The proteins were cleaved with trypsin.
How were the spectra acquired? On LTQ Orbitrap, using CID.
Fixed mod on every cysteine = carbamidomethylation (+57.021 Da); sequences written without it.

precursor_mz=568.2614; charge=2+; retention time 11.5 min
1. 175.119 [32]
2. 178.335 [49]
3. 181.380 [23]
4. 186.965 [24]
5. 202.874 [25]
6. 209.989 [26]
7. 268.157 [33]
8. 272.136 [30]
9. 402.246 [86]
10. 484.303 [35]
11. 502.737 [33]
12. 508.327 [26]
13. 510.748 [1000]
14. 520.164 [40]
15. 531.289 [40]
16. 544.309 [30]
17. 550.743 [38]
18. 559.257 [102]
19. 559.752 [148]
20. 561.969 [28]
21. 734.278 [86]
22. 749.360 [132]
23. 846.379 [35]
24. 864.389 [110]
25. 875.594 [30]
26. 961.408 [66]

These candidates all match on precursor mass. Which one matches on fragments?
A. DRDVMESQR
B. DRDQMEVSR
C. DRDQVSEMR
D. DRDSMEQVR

Select D (DRDSMEQVR).

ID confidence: confident
Assignments: 175.119 [y1] | 272.136 [b2] | 402.246 [y3] | 510.748 [y8²⁺] | 531.289 [y4] | 559.257 [prec-H2O²⁺] | 559.752 [prec-NH3²⁺] | 734.278 [b6] | 749.360 [y6] | 846.379 [y7-H2O] | 864.389 [y7] | 961.408 [b8]